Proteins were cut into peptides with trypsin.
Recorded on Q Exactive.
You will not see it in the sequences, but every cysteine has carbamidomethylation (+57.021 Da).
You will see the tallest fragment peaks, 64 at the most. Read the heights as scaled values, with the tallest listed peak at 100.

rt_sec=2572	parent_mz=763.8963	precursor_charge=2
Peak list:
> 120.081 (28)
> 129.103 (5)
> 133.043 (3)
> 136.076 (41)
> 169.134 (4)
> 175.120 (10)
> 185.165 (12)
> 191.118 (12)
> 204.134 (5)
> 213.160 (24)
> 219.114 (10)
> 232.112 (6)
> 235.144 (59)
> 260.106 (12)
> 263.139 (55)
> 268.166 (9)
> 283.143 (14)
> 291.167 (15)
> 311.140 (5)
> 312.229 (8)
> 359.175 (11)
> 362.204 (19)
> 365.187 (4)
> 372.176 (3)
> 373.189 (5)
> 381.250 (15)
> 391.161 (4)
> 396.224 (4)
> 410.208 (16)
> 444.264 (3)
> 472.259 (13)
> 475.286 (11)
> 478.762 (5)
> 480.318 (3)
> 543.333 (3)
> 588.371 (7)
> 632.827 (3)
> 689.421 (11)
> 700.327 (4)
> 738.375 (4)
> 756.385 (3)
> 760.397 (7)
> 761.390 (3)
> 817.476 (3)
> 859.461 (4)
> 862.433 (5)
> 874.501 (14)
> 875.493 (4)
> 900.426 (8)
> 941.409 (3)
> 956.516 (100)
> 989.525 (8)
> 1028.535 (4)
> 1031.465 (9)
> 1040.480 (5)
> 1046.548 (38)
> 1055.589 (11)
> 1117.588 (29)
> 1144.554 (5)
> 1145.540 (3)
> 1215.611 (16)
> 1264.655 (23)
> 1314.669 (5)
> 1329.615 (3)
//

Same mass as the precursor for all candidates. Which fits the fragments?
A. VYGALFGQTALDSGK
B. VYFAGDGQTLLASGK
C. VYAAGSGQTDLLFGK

Answer: B
b and y ions with a match: 6 for A, 15 for B and 4 for C.

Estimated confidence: secure
Fragment ions:
204.134: y2 +GK
291.167: y3 +S
362.204: y4 +A
475.286: y5 +L
588.371: y6 +L
689.421: y7 +T
817.476: y8 +Q
874.501: y9 +G
989.525: y10 +D
1046.548: y11 +G
1117.588: y12 +A
1264.655: y13 +F
632.827: y13²⁺
263.139: b2 +VY
410.208: b3 +F
129.103: y1-H2O
1028.535: y11-H2O
235.144: a2
191.118: int(FA-CO)
219.114: int(FA)
283.143: int(YF-CO)
311.140: int(YF)
391.161: int(FAGD)
120.081: immonium F
136.076: immonium Y
875.493: y9 isotope
Likely co-fragmented peptide: VLVCVPVGATQVER [z=2] - y1 175.120, b2 213.160, b3 312.229, b4 472.259, y7 760.397, y8 859.461, y9 956.516, y10 1055.589, y11 1215.611, y12 1314.669